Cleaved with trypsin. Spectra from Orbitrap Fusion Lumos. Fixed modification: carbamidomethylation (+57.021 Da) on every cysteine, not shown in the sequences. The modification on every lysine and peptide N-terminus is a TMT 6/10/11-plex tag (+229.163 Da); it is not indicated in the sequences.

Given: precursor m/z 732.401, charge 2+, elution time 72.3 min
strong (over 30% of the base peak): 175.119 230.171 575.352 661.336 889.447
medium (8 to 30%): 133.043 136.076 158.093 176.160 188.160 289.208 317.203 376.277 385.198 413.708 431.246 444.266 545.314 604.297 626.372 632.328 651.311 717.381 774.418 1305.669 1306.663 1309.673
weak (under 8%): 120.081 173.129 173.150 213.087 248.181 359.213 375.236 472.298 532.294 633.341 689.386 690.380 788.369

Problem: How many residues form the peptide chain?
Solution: 11 residues.

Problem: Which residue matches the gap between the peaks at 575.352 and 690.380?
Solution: Difference 115.028, in line with aspartate (D) (residue mass 115.027).

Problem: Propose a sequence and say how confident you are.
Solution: SNTEIDVTSLR
P(correct): 0.99

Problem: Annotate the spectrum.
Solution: 230.171 [whole tag], 175.119 [y1], 889.447 [b6], 575.352 [y5], 661.336 [b4], 317.203 [b1], 158.093 [y1-NH3], 289.208 [a1], 774.418 [b5], 431.246 [b2], 532.294 [b3], 690.380 [y6], 633.341 [a4], 375.236 [y3]

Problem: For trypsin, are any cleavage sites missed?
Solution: None were missed.

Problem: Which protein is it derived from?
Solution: S-adenosylhomocysteine hydrolase-like protein 1 (Ahcyl1, Q80SW1), residues 400 to 410.